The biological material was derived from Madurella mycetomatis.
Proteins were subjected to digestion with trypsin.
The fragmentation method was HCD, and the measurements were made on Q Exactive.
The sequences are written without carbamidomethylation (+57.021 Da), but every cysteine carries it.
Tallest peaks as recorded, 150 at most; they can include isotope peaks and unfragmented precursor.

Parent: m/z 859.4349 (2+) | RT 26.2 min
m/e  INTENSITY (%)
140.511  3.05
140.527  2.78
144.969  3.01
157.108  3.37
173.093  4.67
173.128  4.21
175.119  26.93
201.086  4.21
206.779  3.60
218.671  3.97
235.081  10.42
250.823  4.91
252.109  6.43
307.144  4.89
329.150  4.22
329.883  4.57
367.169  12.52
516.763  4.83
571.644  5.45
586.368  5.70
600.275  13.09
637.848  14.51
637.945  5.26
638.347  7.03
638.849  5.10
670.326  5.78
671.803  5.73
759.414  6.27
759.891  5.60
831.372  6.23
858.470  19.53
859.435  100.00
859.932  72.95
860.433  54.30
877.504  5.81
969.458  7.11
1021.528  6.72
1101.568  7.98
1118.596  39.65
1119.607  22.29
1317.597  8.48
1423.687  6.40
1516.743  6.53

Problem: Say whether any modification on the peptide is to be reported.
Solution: Nope.

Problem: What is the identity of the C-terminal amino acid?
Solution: It is arginine (R).

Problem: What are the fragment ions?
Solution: 175.119 -> y1 +R; 586.368 -> y5; 877.504 -> y7 +QY; 1021.528 -> y9 +GS; 1118.596 -> y10 +P; 637.848 -> y11^2 +R; 201.086 -> b2 +AE; 329.150 -> b3 +Q; 600.275 -> b5 +DR; 969.458 -> b9; 1317.597 -> b12 +YGQ; 157.108 -> y1-H2O; 1101.568 -> y10-NH3; 173.093 -> a2; 859.435 -> precursor^2; 638.347 -> y11^2+i; 638.849 -> y11^2+2i; 859.932 -> precursor^2+i; 860.433 -> precursor^2+2i; 1119.607 -> y10+i

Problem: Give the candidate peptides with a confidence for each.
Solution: AEQDRPGSQYGQLIR
Conf.: almost certain, 99%
Also possible: -

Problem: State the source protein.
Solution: Uridylate kinase (MMYC01_205046, A0A175W2S5), residues 178 to 192.